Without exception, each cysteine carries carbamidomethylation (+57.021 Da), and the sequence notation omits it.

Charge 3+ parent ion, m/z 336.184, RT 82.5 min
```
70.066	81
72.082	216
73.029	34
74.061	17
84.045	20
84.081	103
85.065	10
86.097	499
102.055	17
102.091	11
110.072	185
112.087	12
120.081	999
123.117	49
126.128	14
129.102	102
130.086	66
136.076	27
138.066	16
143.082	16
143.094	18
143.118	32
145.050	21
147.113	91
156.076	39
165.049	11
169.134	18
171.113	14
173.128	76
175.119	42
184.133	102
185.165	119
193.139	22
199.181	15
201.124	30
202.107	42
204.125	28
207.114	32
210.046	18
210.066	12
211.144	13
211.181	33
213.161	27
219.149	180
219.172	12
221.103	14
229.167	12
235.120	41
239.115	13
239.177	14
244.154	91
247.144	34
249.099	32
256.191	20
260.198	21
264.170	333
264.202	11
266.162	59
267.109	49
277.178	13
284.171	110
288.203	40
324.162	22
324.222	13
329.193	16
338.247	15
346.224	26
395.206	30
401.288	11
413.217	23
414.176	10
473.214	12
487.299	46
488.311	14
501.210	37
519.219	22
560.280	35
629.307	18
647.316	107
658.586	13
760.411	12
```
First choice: FVLSFEHK
Confidence: very high
Formula: C49H71N11O12; Theoretical neutral mass: 1005.5284 Da; Intensity explained: 68%; Bond coverage: 6 of 7; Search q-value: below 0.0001; Protein: Nucleolar protein 6 (nol-6, Q95XY4); Organism: Caenorhabditis elegans; Order taken from the database: F1-V2
Annotation: 147.113 [y1]; 74.061 [y1²⁺]; 284.171 [y2]; 413.217 [y3]; 207.114 [y3²⁺]; 560.280 [y4]; 647.316 [y5]; 324.162 [y5²⁺]; 760.411 [y6]; 247.144 [b2]; 129.102 [y1-H2O]; 130.086 [y1-NH3]; 266.162 [y2-H2O]; 395.206 [y3-H2O]; 629.307 [y5-H2O]; 219.149 [a2]; 173.128 [internal LS-CO]; 185.165 [internal VL-CO]; 201.124 [internal LS]; 213.161 [internal VL]; 239.115 [internal EH-CO]; 249.099 [internal EH-H2O]; 267.109 [internal EH]; 414.176 [internal FEH]; 501.210 [internal SFEH]; 72.082 [V immonium]; 84.045 [E-H2O immonium]; 84.081 [K-NH3 immonium]; 86.097 [L/I immonium]; 102.055 [E immonium]; 110.072 [H immonium]; 120.081 [F immonium]

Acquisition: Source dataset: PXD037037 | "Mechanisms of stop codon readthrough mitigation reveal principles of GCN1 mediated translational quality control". Organisms in this study: Caenorhabditis elegans and Homo sapiens. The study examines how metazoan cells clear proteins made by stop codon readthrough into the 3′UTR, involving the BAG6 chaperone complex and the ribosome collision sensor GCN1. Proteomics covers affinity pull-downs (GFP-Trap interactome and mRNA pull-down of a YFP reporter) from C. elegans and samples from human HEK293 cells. The digestion used trypsin. The instrument in this experiment was Q Exactive HF; ions were fragmented by HCD.